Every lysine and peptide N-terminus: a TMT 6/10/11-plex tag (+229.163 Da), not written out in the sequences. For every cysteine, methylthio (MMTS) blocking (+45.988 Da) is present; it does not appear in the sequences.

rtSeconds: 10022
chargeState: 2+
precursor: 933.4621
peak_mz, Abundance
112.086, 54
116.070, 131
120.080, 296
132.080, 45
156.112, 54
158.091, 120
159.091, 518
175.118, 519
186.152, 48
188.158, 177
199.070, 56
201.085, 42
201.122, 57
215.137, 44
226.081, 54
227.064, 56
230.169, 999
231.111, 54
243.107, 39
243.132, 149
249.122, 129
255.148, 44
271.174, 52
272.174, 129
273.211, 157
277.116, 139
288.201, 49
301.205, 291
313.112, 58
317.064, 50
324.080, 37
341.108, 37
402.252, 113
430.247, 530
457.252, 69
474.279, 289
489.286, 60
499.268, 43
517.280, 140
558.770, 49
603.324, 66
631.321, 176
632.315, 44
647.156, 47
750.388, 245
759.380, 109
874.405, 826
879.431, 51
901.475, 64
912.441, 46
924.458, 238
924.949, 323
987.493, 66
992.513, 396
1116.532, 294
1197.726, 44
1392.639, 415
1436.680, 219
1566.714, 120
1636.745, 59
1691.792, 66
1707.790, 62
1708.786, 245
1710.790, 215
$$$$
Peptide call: AESNQDLEFEWLR [very high, 99%]
Chemical formula: C80[13C]4H125N20[15N]O27
Share of listed intensity explained: 80%
Cleavages seen: 12 of 12
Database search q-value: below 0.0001
Order not shown by the fragments: none
Fragment matches: 230.169 whole tag, 874.405 b6, 430.247 b2, 175.118 y1, 159.091 Imm-W, 1392.639 b10, 992.513 y7, 924.949 parent-NH3^2, 120.080 Imm-F, 1116.532 b8, 301.205 b1, 474.279 y3, 750.388 y5, 924.458 parent-H2O^2, 1436.680 y11, 631.321 b4, 273.211 a1, 243.132 int. LE, 517.280 b3, 277.116 int. EF, 249.122 int. EF-CO, 158.091 y1-NH3, 402.252 a2, 759.380 b5, 457.252 y3-NH3, 1691.792 b12, 603.324 y4, 987.493 b7, 489.286 a3, 112.086 Imm-R-NH3, 271.174 y2-NH3, 879.431 y6, 288.201 y2, 215.137 int. LE-CO, 499.268 b3-H2O, 243.107 int. NQ

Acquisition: The study covers Mus musculus and Rattus norvegicus. Digest: trypsin. Instrument of acquisition: Q Exactive HF.